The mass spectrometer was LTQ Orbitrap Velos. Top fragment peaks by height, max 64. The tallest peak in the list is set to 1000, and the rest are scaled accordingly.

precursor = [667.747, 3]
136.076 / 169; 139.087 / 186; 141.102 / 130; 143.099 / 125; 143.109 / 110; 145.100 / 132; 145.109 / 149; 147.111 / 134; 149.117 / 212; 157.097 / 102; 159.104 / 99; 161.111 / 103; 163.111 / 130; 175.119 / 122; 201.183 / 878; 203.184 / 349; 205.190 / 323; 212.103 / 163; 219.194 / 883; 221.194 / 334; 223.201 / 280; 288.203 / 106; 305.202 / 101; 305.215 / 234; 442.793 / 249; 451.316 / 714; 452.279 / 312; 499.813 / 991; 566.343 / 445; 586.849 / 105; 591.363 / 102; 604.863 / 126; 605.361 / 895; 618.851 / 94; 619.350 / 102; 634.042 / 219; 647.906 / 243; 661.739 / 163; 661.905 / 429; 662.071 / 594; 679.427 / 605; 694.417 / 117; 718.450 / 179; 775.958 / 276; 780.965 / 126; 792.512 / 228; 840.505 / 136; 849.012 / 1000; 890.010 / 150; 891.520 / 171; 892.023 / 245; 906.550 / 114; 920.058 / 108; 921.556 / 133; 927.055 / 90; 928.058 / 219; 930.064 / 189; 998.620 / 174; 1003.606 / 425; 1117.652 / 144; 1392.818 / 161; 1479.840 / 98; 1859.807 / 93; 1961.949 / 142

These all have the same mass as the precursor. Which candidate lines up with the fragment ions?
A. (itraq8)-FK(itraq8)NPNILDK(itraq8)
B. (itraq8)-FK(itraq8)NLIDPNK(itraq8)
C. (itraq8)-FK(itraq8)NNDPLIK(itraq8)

Answer: A

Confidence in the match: 0.99
Identified fragments:
ion	m/z
y1	451.316
y2	566.343
y3	679.427
y4	792.512
y5	906.550
y6	1003.606
y7	1117.652
b1	452.279
b2++	442.793
b3	998.620
b3++	499.813
b5++	605.361
b6++	661.905
b7++	718.450
b8++	775.958
precursor-H2O+++	661.739
precursor-NH3+++	662.071
int. NP	212.103
tag ion	305.215